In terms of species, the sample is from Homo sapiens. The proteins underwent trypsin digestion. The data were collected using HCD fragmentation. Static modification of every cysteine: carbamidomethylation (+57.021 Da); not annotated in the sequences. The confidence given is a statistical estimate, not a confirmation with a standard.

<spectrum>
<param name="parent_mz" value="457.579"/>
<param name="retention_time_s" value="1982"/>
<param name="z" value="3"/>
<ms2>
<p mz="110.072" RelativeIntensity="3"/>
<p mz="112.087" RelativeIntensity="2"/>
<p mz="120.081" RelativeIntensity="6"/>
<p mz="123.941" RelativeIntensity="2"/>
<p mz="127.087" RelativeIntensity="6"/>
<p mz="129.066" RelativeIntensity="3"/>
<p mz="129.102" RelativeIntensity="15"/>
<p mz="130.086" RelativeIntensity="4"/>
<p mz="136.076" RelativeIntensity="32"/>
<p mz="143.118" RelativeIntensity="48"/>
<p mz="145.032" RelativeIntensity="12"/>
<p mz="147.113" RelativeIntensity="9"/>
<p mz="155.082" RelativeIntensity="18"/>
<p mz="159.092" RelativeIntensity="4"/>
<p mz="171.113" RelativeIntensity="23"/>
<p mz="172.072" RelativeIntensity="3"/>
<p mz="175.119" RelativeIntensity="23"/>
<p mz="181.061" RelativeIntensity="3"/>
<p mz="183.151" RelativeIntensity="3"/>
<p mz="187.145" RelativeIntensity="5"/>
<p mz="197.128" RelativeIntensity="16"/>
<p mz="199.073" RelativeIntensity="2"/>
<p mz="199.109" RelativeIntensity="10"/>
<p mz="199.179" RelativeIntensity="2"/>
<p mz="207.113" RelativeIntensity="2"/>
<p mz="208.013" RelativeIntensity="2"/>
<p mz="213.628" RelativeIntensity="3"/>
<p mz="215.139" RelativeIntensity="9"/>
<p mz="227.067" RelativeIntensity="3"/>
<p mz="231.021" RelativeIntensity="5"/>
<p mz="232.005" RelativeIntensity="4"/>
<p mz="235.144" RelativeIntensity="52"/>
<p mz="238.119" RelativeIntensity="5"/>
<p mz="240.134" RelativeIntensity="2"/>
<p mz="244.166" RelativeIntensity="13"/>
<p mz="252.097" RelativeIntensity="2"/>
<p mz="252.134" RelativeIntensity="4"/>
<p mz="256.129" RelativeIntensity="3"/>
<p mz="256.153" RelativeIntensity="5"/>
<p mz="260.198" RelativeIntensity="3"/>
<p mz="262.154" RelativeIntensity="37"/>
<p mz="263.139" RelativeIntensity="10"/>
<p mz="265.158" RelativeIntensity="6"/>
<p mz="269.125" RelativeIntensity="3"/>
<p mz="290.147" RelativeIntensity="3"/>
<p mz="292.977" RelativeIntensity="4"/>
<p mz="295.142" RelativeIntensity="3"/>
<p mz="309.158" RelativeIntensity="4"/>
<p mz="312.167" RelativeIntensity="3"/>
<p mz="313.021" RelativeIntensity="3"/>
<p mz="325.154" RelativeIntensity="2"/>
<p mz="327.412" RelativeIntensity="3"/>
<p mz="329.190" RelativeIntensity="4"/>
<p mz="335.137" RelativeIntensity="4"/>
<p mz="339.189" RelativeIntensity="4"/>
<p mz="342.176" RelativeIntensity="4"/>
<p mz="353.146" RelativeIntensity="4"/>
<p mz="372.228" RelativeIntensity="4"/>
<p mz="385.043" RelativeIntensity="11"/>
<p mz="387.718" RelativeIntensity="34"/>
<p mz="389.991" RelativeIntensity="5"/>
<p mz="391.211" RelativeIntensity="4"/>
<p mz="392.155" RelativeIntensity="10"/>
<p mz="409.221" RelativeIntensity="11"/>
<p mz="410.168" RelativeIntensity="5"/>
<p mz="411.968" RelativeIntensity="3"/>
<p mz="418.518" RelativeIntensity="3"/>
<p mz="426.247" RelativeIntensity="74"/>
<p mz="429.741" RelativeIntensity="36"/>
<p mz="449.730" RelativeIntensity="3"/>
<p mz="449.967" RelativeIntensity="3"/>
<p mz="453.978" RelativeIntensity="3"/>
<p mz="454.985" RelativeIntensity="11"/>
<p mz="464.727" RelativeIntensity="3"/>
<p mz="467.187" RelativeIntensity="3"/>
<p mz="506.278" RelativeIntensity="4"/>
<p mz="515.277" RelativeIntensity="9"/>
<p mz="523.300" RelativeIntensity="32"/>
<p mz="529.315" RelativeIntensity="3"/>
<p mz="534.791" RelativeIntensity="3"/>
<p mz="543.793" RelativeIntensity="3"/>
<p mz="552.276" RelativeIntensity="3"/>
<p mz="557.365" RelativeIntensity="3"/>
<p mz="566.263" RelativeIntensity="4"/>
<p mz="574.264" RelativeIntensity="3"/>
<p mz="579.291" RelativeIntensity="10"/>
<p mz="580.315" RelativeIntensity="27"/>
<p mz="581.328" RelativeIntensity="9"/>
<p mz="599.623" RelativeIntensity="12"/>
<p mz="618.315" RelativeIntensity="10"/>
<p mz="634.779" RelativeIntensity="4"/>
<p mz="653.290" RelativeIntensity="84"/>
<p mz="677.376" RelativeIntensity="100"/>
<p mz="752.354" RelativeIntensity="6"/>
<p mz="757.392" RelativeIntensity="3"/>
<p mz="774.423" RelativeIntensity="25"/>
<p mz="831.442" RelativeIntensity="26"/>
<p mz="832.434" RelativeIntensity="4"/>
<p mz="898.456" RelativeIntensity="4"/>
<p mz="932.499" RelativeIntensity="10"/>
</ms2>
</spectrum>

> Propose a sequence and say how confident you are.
{"GLNGPTGPPGPPGPR": "confident"}

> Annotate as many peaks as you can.
175.119 y1
329.190 y3
426.247 y4
213.628 y4^2+
523.300 y5
262.154 y5^2+
580.315 y6
677.376 y7
339.189 y7^2+
774.423 y8
387.718 y8^2+
831.442 y9
932.499 y10
515.277 y11^2+
543.793 y12^2+
171.113 b2
342.176 b4
312.167 y3-NH3
409.221 y4-NH3
506.278 y5-NH3
757.392 y8-NH3
534.791 y12-H2O^2+
325.154 b4-NH3
579.291 b7-H2O
143.118 a2
127.087 int GP-CO
155.082 int GP
172.072 int NG
199.109 int PT
238.119 int GPT-H2O
252.134 int GPP
256.129 int GPT
269.125 int NGP
309.158 int GPPG
112.087 imm R-NH3